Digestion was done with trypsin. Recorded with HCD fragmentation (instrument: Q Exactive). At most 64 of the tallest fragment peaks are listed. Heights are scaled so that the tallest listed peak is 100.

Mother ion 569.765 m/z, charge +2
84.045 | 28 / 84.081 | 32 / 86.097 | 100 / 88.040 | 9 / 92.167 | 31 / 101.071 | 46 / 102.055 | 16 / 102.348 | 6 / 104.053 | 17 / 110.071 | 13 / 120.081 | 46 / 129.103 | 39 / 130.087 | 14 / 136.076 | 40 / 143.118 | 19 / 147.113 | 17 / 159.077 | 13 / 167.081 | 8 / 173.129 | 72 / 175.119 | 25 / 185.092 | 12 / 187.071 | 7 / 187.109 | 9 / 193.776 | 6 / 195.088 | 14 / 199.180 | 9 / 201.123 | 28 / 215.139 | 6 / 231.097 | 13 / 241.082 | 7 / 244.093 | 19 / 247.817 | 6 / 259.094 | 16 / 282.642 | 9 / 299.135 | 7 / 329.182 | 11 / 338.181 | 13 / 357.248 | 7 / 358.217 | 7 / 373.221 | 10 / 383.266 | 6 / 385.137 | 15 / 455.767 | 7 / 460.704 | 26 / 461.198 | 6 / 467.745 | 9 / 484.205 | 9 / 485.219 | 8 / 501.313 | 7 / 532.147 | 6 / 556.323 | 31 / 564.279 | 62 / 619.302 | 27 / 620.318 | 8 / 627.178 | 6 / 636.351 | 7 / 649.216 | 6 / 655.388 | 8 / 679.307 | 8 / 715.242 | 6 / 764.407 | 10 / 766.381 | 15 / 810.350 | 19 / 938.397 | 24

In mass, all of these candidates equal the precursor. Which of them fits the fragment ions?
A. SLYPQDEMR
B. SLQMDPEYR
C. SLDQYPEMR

SLQMDPEYR, choice B. Ion matches (b and y): 3 for A, 9 for B and 3 for C.

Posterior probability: 0.99
Assignments: 175.119 = y1, 338.181 = y2, 564.279 = y4, 282.642 = y4²⁺, 679.307 = y5, 810.350 = y6, 938.397 = y7, 201.123 = b2, 329.182 = b3, 460.704 = y7-H2O²⁺, 461.198 = y7-NH3²⁺, 173.129 = a2, 84.045 = immonium E-H2O, 86.097 = immonium L/I, 88.040 = immonium D, 101.071 = immonium Q, 102.055 = immonium E, 104.053 = immonium M, 136.076 = immonium Y